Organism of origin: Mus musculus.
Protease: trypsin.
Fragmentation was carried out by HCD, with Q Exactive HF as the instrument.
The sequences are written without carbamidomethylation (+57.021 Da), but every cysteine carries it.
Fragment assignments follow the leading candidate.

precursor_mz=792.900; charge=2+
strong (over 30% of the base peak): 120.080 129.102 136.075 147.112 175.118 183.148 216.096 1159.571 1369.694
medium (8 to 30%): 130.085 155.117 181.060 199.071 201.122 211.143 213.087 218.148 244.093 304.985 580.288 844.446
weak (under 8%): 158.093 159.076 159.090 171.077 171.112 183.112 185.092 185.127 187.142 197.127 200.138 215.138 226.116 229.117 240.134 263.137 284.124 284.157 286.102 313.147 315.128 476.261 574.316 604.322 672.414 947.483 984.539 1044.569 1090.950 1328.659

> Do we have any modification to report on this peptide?
No, nothing to report.

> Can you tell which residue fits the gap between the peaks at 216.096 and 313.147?
The interval measures 97.051 and matches proline (P), residue mass 97.053.

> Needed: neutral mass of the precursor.
1583.785 Da [(m/z − 1.00728) × 2].

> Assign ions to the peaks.
m/z 175.118: y1 +R
m/z 476.261: y4 +LMG
m/z 604.322: y5 +Q
m/z 947.483: y8 +ETI
m/z 1159.571: y10 +PD
m/z 580.288: y10++
m/z 1369.694: y12 +PL
m/z 216.096: b2 +SQ
m/z 313.147: b3 +P
m/z 158.093: y1-NH3
m/z 199.071: b2-NH3

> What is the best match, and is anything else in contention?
{"SQPLPDETIQLMGR": "high, 99%"}

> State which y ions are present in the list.
y1, y4, y5, y8, y10 and y12.

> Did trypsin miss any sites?
No missed sites.